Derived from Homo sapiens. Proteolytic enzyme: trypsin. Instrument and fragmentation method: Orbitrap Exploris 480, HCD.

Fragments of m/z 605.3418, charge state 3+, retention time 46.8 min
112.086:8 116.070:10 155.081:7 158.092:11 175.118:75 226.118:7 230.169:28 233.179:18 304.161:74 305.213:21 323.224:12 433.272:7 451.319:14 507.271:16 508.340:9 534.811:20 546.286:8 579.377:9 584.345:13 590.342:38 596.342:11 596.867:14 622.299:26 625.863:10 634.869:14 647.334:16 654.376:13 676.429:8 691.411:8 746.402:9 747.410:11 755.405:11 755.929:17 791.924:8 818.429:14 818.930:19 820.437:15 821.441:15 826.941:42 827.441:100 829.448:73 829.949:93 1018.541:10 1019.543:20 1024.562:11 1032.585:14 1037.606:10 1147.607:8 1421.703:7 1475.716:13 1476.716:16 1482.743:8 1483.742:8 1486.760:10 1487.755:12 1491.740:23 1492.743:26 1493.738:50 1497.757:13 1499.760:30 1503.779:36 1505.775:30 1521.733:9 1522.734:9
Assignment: no reliable match
Neutral mass: 1813.004 Da